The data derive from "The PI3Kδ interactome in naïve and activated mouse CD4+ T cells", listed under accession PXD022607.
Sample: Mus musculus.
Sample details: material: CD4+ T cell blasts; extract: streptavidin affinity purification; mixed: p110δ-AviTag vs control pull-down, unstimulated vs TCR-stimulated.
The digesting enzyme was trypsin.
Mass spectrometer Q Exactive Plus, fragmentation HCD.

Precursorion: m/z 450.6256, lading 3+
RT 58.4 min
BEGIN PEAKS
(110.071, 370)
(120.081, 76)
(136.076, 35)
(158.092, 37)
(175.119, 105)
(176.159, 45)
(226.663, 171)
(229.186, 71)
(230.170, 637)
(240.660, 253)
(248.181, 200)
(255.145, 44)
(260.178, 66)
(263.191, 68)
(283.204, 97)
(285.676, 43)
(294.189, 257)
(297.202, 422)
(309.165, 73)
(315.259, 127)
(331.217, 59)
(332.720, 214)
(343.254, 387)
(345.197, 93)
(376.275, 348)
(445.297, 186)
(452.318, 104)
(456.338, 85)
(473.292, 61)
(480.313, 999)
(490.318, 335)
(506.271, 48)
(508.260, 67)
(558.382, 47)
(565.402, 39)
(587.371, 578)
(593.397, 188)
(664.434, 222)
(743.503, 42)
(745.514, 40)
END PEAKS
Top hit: [+229.1629]-LHLAVPNK[+229.1629] (99%)
Elemental formula: C57[13C]8H110N14[15N]2O14; Calculated monoisotopic mass: 1348.8597 Da; Share of listed intensity explained: 76%; Bonds covered: 7 of 7; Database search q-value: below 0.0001; Protein: GTP-binding protein 4 (Gtpbp4, Q99ME9); Measured neutral mass: 1348.855 Da; Residues the ladder does not order: none
Fragment assignments:
110.07  H immonium
230.17  cleaved tag
240.66  b(2)++
285.68  y(3)-NH3++
294.19  y(3)++
297.20  b(3)++
315.26  a(1)
332.72  b(4)++
343.25  b(1)
376.28  y(1)
452.32  a(2)
473.29  y(2)-NH3
480.31  b(2)
490.32  y(2)
565.40  a(3)
587.37  y(3)
593.40  b(3)
664.43  b(4)